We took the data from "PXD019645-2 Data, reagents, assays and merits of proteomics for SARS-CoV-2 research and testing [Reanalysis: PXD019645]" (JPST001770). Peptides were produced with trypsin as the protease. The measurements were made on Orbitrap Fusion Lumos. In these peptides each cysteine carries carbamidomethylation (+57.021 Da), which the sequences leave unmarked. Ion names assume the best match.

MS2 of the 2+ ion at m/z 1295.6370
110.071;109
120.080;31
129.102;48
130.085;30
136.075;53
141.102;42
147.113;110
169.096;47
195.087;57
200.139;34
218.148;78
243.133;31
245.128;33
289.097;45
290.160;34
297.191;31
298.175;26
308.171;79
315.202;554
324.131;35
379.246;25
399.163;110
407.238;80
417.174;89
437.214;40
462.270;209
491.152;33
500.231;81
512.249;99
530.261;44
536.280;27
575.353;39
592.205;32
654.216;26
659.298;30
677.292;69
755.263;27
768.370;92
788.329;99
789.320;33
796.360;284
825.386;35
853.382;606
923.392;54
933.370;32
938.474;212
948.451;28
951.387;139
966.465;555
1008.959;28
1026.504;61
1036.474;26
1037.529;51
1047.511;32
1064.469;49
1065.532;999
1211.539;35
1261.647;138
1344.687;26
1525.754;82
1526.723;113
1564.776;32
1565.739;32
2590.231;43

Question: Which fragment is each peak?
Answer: 147.113: y1, 218.148: y2, 315.202: y3, 462.270: y4, 575.353: y5, 1026.504: y8, 417.174: b4, 530.261: b5, 659.298: b6, 796.360: b7, 853.382: b8, 966.465: b9, 1065.532: b10, 1261.647: b12, 129.102: y1-H2O, 130.085: y1-NH3, 200.139: y2-H2O, 297.191: y3-H2O, 298.175: y3-NH3, 1211.539: y10-NH3, 399.163: b4-H2O, 512.249: b5-H2O, 948.451: b9-H2O, 1344.687: b13-H2O, 768.370: a7, 825.386: a8, 938.474: a9, 141.102: int. PA-CO, 169.096: int. PA, 195.087: int. HG, 243.133: int. LE, 245.128: int. FP, 289.097: int. CQ, 308.171: int. HGI, 324.131: int. EHG, 407.238: int. HGIV, 437.214: int. LEHG, 491.152: int. SDCQ, 500.231: int. PVTSD, 110.071: imm(H), 120.080: imm(F), 136.075: imm(Y)

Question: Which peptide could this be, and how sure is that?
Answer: {"(pyro)-QFASLEHGIVPVTSDCQYLFPAK": 0.99}

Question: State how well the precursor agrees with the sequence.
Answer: theoretical_mz=1295.6360; error=+0.8 ppm.

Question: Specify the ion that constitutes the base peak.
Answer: Ion: b10. m/z: 1065.532. Corresponds to the first 10 residues (QFASLEHGIV), charge 1+.

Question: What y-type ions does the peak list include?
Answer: y1, y2, y3, y4, y5 and y8.